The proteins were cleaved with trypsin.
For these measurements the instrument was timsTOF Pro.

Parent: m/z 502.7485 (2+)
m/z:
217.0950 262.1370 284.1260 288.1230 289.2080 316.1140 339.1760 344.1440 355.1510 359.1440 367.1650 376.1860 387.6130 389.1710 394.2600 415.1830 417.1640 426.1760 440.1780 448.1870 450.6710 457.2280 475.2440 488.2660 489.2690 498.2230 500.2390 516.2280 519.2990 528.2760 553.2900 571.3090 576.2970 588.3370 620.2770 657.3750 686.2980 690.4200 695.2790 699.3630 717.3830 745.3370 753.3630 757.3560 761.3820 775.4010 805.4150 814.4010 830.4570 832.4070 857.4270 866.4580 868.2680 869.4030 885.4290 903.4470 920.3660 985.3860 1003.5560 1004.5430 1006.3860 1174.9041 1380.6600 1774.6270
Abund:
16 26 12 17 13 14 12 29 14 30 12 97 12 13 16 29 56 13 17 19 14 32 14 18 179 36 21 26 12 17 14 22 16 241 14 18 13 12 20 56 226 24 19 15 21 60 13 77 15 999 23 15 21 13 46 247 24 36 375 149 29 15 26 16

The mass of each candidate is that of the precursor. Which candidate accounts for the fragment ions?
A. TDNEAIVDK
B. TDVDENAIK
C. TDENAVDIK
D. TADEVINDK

Final answer: D, TADEVINDK.

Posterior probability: 0.99
Peak assignments: 262.1370: y2, 288.1230: b3, 316.1140: ADE internal, 344.1440: DEV internal, 376.1860: y3, 389.1710: a4, 415.1830: ADEV internal, 417.1640: b4, 457.2280: DEVI internal, 489.2690: y4, 498.2230: b5-H2O, 516.2280: b5, 571.3090: y5-NH3, 588.3370: y5, 699.3630: y6-H2O, 717.3830: y6, 814.4010: y7-H2O, 832.4070: y7, 885.4290: y8-H2O, 903.4470: y8